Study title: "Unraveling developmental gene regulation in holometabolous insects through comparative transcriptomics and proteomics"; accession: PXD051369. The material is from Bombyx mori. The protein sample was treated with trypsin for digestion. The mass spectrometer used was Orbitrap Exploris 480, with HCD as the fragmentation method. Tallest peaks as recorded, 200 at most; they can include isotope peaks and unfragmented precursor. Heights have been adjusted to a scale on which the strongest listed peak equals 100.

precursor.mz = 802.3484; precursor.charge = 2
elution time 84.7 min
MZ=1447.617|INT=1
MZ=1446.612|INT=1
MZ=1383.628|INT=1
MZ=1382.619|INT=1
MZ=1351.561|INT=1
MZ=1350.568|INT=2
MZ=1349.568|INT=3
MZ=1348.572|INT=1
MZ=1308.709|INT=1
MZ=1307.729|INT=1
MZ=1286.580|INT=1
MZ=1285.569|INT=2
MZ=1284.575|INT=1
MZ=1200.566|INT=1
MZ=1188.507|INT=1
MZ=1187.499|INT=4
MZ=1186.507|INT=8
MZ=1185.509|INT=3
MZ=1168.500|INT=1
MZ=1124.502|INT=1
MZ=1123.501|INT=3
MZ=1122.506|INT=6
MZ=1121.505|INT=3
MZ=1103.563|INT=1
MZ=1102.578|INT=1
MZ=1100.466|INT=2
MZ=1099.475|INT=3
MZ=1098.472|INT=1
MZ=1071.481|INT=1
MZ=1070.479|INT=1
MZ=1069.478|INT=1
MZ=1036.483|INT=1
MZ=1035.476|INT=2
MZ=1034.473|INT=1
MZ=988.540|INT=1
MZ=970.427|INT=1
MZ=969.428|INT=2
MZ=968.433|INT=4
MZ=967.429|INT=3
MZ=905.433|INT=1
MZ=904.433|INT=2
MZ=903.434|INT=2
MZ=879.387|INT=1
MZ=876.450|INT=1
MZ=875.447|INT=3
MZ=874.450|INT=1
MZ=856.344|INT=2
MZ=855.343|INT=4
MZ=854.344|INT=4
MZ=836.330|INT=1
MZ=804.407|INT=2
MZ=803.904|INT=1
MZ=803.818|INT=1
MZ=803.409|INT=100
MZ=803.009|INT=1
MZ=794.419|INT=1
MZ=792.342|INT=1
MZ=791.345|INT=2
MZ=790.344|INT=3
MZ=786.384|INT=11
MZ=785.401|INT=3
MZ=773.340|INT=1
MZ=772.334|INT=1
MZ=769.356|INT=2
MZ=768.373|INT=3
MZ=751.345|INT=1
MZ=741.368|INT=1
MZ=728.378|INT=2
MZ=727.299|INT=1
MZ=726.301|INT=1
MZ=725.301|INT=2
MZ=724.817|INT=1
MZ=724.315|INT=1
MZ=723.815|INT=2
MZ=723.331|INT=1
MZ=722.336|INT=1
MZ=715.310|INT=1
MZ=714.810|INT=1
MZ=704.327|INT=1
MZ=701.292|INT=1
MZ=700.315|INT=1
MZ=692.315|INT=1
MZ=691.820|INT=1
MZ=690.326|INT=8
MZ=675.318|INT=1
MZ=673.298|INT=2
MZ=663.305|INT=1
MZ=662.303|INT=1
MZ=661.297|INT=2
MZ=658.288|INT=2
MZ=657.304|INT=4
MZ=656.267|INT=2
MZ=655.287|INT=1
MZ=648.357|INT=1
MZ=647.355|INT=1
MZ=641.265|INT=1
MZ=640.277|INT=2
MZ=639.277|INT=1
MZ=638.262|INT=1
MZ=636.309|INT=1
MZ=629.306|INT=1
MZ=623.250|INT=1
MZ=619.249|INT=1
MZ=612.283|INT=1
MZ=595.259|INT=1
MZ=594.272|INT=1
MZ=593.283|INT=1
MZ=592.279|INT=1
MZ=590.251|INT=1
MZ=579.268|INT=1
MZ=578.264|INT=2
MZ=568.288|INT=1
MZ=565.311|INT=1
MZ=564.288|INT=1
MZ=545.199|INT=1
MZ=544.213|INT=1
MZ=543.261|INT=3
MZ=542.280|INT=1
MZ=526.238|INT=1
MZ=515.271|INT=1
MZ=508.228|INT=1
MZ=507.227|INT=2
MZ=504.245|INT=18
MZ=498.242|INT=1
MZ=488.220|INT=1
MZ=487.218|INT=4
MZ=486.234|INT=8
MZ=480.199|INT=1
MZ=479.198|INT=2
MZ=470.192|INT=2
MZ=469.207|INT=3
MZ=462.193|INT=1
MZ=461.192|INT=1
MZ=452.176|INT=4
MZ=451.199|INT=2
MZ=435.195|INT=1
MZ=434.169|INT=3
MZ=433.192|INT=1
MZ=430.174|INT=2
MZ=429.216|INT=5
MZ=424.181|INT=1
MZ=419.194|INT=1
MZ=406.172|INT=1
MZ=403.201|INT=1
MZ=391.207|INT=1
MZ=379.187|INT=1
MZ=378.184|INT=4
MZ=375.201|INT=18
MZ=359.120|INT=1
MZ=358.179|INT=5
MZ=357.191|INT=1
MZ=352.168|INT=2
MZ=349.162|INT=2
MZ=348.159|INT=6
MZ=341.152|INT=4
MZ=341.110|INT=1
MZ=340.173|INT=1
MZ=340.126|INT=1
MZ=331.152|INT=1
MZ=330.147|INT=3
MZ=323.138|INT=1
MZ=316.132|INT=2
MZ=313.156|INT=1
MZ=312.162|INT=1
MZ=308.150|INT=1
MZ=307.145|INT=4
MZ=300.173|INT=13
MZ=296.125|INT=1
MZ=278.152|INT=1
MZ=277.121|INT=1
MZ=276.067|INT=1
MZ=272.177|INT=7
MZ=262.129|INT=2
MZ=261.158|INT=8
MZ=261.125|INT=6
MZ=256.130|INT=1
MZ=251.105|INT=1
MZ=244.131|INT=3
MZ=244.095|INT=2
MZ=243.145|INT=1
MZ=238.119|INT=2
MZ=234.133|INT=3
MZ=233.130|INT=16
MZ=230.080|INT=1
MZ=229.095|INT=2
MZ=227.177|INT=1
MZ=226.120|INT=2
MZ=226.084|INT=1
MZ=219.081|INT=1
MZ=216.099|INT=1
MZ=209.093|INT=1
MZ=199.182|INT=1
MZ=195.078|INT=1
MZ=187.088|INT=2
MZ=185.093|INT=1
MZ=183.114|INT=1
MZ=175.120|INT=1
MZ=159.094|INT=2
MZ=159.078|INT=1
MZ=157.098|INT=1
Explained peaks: y2 +C[+57.0215]K 307.145, y3 +A 378.184, y4 +E 507.227, y5 +A 578.264, y6 +M[+15.9949] 725.301, y7 +E 854.344, y8 +I 967.429, y9 +M 1098.472, y10 +S 1185.509, y11 +Y 1348.572, b2 +AS 159.078, b3 +P 256.130, b4 +Y 419.194, y7-CH4SO 790.344, y7-H2O 836.330, y8-CH4SO 903.434, y9-CH4SO 1034.473, y10-CH4SO 1121.505, y11-CH4SO 1284.575, b3-H2O 238.119, y2 13C 308.150, y3 13C 379.187, y4 13C 508.228, y5 13C 579.268, y6 13C 726.301, y6 13C2 727.299, y7-CH4SO 13C 791.345, y7-CH4SO 13C2 792.342, y7 13C 855.343, y7 13C2 856.344
Candidate sequences: {"ASPYSMIEM[+15.9949]AEAC[+57.0215]K": "90%"}
Formula: C66H106N16O24S3
Calculated mass: 1602.6728 Da
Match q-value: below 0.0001
Source protein: Gephyrin (BmGphn, A0A2Z6BY24)
Location: 191-204
Species: Bombyx mori
Observed mass: 1602.682 Da
Residues the ladder does not order: A1-S2, C13-K14